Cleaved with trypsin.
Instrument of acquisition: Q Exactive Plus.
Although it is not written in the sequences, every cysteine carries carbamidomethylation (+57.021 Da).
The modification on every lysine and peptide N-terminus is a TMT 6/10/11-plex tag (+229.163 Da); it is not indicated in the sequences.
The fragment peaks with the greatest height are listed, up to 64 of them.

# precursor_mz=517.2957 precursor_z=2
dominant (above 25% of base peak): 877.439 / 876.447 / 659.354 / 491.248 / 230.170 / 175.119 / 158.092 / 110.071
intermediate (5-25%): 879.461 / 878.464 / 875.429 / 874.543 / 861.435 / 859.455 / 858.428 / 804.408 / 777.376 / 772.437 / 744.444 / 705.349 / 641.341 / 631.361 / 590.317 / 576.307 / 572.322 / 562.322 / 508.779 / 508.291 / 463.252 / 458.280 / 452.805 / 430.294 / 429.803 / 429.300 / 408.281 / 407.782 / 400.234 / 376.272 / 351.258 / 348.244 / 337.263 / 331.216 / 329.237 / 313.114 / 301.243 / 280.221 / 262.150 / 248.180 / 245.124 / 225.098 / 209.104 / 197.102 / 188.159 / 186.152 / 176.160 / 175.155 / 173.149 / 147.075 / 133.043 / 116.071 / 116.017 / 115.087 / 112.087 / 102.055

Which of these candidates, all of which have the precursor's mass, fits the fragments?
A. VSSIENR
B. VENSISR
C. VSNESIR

Answer: B

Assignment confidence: 0.99
Peak annotations: {"102.06": "E immonium", "112.09": "R-NH3 immonium", "158.09": "y1-NH3", "175.12": "y1", "230.17": "cleaved tag", "245.12": "y2-NH3", "262.15": "y2", "301.24": "a1", "329.24": "b1", "458.28": "b2", "508.29": "parent-H2O²⁺", "508.78": "parent-NH3²⁺", "572.32": "b3", "576.31": "y5", "631.36": "a4", "641.34": "b4-H2O", "659.35": "b4", "705.35": "y6", "744.44": "a5", "772.44": "b5"}